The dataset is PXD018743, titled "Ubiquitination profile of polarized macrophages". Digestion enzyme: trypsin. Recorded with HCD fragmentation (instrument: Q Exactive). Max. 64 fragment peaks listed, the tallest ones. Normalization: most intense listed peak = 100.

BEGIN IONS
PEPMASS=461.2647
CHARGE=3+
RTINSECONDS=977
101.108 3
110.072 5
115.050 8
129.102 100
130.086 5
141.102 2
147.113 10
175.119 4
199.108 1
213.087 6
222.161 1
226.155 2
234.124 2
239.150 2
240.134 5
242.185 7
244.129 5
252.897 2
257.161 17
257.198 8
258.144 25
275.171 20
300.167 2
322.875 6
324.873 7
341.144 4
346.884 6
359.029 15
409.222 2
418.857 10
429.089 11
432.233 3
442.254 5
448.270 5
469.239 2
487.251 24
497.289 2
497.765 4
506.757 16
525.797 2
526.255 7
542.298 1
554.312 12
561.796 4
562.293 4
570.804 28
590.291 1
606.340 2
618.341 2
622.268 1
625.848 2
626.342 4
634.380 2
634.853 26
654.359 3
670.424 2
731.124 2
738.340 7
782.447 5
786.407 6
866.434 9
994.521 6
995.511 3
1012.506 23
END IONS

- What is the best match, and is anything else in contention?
  IKKPEGK(+114.04)PDQK
Match confidence: confident, 99%

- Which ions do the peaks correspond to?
  immonium K 101.11, y1-H2O 129.10, y1-NH3 130.09, y1 147.11, int. PD 213.09, int. KP 226.16, b2 242.19, y4²⁺ 244.13, y2-H2O 257.16, int. KK 257.20, y2-NH3 258.14, y2 275.17, int. GK(+114.04) 300.17, int. PDQ 341.14, b7²⁺ 448.27, y4-H2O 469.24, y4 487.25, y8²⁺ 506.76, b9²⁺ 554.31, y9-H2O²⁺ 561.80, y9-NH3²⁺ 562.29, y9²⁺ 570.80, b10²⁺ 618.34, y10-H2O²⁺ 625.85, y10-NH3²⁺ 626.34, y10²⁺ 634.85, int. PEGK(+114.04)PD 738.34, y6 786.41, y8 1012.51

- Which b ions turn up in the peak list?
  b2, b7, b9 and b10.